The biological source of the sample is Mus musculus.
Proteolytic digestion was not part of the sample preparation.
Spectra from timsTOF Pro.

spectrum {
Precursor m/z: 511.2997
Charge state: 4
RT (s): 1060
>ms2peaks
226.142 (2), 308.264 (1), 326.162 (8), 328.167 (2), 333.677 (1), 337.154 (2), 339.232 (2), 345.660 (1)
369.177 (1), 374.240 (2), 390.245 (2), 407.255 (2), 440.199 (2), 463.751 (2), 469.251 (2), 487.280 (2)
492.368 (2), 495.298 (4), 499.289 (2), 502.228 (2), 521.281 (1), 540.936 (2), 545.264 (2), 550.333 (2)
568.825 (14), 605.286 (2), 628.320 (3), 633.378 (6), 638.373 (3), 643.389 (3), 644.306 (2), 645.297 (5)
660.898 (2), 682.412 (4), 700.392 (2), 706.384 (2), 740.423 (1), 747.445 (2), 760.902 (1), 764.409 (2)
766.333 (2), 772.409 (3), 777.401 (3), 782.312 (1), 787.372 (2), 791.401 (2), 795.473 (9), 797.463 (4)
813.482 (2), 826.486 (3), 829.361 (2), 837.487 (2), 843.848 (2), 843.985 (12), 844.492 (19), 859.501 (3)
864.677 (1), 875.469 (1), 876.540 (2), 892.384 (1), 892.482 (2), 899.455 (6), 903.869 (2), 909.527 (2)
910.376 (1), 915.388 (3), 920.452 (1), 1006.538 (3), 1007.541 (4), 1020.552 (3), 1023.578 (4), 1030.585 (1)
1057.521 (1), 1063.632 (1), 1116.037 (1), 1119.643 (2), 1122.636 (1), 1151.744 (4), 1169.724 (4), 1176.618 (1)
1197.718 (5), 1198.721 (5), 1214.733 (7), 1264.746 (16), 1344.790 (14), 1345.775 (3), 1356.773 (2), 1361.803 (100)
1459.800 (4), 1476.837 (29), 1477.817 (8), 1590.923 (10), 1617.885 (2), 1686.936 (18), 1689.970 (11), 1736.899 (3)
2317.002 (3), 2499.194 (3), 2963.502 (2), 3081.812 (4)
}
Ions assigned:
469.251	y4
909.527	y7 +KRR
1023.578	y8 +N
568.825	y9++ +L
1264.746	y10 +K
1361.803	y11 +P
1476.837	y12 +D
795.473	y13++ +I
1686.936	y14 +P
843.985	y14++
764.409	y6-NH3
1006.538	y8-NH3
1119.643	y9-NH3
1344.790	y11-NH3
1459.800	y12-NH3
844.492	y14++ isotope
What it could be: {"IELPIDPKLNKRRGFVF": "99%"}
Chemical formula: C96H156N26O23
Share of listed intensity explained: 52%
Cleavages seen: 9 of 16
Measured neutral mass: 2041.170 Da